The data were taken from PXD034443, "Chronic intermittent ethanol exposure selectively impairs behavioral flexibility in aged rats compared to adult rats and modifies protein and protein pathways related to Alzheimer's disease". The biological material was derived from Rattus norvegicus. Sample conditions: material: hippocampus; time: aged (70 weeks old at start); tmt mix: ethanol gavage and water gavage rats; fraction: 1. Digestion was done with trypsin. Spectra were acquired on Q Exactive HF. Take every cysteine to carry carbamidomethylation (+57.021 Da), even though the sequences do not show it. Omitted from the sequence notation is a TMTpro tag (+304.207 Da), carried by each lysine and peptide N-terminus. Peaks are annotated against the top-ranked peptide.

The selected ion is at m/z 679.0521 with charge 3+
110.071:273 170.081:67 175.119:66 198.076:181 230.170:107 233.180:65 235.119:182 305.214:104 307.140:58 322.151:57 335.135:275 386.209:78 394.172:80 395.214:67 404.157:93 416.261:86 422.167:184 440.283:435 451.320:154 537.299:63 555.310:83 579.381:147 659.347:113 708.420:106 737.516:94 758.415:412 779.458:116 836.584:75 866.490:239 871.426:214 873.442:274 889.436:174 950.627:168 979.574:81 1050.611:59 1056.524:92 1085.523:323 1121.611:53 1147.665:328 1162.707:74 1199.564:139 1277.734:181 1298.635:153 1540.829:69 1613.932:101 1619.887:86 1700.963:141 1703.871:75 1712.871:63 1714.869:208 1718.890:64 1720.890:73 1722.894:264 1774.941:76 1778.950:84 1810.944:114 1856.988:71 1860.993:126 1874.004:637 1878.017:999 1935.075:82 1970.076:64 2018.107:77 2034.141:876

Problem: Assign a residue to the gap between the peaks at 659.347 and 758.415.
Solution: Subtraction gives 99.068, which matches the residue mass of valine (V) (99.068).

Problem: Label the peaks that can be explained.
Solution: 175.119 (y1), 416.261 (y4), 659.347 (y7), 758.415 (y8), 873.442 (y9), 1085.523 (y11), 1199.564 (y12), 1298.635 (y13), 737.516 (b1), 836.584 (b2), 950.627 (b3), 1162.707 (b5), 1277.734 (b6), 1619.887 (b10), 305.214 (whole tag)

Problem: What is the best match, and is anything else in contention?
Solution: KVNPDDVGGEALGR
Confidence: very strong

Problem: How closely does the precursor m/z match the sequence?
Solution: The calculated m/z comes out at 679.0524, for an error of -0.5 ppm.

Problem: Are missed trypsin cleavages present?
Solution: 1 left uncut: after K1.